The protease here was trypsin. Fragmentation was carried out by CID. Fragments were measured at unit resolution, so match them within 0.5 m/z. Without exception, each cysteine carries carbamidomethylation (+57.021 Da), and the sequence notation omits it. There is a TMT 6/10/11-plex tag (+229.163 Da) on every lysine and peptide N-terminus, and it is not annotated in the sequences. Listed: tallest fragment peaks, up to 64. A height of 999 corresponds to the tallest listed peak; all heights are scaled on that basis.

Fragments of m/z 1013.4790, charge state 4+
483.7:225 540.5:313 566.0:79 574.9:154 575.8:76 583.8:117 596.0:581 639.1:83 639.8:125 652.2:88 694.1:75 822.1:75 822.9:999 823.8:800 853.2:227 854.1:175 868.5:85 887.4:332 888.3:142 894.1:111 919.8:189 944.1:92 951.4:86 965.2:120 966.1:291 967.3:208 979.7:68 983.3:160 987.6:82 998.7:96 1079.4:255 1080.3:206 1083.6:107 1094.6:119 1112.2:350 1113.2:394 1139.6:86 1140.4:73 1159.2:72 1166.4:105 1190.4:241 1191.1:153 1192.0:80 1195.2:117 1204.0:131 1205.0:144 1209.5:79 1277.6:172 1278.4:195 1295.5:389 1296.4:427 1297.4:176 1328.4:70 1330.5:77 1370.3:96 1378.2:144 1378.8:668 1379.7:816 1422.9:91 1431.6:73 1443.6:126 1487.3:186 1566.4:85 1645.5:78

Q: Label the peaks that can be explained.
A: {"566.0": "y4", "694.1": "y5 +Q", "894.1": "y7 +AE", "965.2": "y8 +A", "1190.4": "y10 +PQ", "596.0": "y10^2", "652.2": "y11^2 +L", "887.4": "y15^2", "944.1": "y16^2 +L", "979.7": "y17^2 +A", "1209.5": "y21^2", "1330.5": "y23^2 +NQ", "1378.8": "y24^2 +P", "853.2": "b5", "1079.4": "b7 +LL", "1166.4": "b8 +S", "583.8": "b8^2", "1295.5": "b9 +E", "1139.6": "b18^2", "1204.0": "b19^2 +E", "1431.6": "b23^2", "1277.6": "b9-H2O", "822.9": "y14^2 or y6", "1080.3": "b7 M+1"}

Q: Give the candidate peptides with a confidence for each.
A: YFLAELLSEPNQTENDALEPEDLPQAAEQDEM[+15.9949]R
Reliability: 99%

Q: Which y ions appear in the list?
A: y4, y5, y7, y8, y10, y11, y15, y16, y17, y21, y23 and y24.

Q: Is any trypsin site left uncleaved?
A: No missed cleavages.